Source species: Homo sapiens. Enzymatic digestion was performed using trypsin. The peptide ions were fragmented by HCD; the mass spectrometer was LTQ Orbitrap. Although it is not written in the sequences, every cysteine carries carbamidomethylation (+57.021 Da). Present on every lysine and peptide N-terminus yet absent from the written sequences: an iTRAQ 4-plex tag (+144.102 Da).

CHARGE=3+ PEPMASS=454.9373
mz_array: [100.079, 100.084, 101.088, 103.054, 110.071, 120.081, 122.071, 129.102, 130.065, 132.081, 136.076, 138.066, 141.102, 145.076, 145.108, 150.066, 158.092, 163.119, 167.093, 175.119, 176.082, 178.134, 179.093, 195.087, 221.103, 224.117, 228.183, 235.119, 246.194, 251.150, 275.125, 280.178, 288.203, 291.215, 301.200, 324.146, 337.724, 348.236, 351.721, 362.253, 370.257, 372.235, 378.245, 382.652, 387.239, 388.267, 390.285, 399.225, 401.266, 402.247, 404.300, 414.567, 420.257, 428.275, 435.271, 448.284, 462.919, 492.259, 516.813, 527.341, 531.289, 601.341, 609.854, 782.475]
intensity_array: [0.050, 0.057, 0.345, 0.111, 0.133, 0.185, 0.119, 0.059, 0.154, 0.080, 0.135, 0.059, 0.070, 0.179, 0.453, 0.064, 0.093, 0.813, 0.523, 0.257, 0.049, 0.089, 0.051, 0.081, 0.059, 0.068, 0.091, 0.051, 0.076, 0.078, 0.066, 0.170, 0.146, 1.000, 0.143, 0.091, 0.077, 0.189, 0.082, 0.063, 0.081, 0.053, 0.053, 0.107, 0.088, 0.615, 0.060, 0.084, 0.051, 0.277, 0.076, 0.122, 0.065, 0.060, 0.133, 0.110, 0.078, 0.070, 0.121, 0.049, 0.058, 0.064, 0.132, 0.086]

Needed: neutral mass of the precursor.
1361.790 Da; that is (m/z − 1.00728) times 3.

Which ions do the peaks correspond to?
291.22,y(1)
388.27,y(2)
782.48,y(5)
448.28,y(6)++
516.81,y(7)++
370.26,y(2)-H2O
527.34,y(3)-NH3
110.07,immonium H
145.11,cleaved tag

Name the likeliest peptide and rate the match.
WHLTHRPK 0.99

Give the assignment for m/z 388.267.
mz=388.267; ion=y(2); description=the last 2 residues (PK), charge 1+